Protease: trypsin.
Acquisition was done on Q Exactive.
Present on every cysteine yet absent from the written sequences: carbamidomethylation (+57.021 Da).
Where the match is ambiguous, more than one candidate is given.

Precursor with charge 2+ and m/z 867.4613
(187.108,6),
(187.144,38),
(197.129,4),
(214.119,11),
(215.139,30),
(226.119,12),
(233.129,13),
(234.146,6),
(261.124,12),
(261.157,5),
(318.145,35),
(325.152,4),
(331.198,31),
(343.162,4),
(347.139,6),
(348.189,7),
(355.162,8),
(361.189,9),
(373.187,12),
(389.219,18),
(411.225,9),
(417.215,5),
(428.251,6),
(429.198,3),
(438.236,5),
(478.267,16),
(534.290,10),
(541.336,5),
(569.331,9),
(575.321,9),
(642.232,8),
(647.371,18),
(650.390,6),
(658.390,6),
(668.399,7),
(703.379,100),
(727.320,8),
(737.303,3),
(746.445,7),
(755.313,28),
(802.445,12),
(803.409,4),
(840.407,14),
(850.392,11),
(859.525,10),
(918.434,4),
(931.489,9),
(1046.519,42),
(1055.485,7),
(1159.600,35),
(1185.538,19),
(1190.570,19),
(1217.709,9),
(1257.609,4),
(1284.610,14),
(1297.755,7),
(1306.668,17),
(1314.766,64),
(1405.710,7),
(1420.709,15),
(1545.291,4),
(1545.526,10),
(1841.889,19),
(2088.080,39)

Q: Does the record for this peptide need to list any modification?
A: The answer is no.

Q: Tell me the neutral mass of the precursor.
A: Result 1732.908 Da; calc: (m/z − 1.00728) × 2.

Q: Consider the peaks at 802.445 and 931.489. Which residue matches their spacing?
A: Delta = 129.044; match: glutamate (E) (residue mass 129.043).

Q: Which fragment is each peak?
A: 234.146: y2 +SK, 331.198: y3 +P, 478.267: y4 +F, 703.379: y6 +PQ, 802.445: y7 +V, 931.489: y8 +E, 1046.519: y9 +D, 1159.600: y10 +I, 1306.668: y11 +F, 1420.709: y12 +N, 215.139: b2 +TI, 428.251: b4 +VN, 575.321: b5 +F, 197.129: b2-H2O, 411.225: b4-NH3, 187.144: a2, 214.119: internal VN, 226.119: internal PQ, 361.189: internal VNF, 373.187: internal PQF

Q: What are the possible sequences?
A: TIVNFIDEVPQFPSK (99%)

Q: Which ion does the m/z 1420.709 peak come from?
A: That peak, m/z 1420.709, is y12: the last 12 residues (NFIDEVPQFPSK), charge 1+.